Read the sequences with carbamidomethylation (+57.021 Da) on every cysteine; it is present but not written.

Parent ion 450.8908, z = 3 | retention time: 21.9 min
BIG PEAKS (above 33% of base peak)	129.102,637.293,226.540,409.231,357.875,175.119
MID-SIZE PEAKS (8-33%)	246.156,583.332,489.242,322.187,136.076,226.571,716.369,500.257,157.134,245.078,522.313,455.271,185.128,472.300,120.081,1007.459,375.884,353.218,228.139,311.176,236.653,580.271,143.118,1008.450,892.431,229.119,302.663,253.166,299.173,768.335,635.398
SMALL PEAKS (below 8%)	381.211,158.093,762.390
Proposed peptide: LRGQQMGEEFR
Certainty: very high, 99%
Mods: none | Precursor error: -0.3 ppm | Share of listed intensity explained: 27% | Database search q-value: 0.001 | Stretches of unproven order: L1-Q4
Labelled peaks: 637.29 = y5; 175.12 = y1; 583.33 = b5; 322.19 = y2; 455.27 = b4; 120.08 = Imm-F; 228.14 = b4^2+; 580.27 = y4; 253.17 = b2-17; 768.34 = y6; 158.09 = y1-17

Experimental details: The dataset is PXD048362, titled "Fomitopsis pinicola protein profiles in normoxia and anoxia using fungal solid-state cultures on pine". Species sampled: Fomitopsis pinicola. Proteolysis was carried out with trypsin. Spectra were acquired on Orbitrap Exploris 480.